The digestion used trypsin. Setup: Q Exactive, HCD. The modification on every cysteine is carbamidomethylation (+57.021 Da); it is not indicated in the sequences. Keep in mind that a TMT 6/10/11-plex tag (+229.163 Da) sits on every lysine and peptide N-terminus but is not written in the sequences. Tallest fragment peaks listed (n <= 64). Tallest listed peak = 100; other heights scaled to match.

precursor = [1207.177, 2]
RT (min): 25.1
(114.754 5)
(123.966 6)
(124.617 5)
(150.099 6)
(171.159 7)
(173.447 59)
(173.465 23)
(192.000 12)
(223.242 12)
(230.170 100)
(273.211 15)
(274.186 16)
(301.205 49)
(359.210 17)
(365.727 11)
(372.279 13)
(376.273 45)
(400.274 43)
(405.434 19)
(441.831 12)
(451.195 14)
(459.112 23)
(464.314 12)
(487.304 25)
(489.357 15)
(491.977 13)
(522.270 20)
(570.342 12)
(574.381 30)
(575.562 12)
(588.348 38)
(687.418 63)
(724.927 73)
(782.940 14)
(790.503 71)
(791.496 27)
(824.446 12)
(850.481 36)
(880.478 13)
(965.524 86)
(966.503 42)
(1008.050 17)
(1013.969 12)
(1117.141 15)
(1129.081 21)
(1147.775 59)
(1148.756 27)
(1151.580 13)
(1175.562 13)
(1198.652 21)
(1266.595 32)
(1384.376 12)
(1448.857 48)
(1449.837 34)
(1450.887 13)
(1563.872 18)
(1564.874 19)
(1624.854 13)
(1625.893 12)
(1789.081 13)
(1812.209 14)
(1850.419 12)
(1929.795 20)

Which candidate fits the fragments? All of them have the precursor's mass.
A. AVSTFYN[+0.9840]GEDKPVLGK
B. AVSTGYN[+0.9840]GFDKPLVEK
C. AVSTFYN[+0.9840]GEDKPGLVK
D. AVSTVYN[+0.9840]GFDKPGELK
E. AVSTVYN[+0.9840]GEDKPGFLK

It is E, AVSTVYN[+0.9840]GEDKPGFLK. How many b and y ions does each candidate match? 5 for A, 5 for B, 5 for C, 12 for D and 15 for E.

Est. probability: 0.99
Marked peaks: intact tag 230.170; a1 273.211; b1 301.205; a2 372.279; y1 376.273; b2 400.274; b3 487.304; y2 489.357; b4-H2O 570.342; b4 588.348; b5 687.418; y9 2+ 724.927; y5 790.503; b6 850.481; b13-H2O 2+ 880.478; b7 965.524; b9 1151.580; precursor-NH3 2+ 1198.652; b10 1266.595; y9 1448.857; y10 1563.872; y10 isotope 1564.874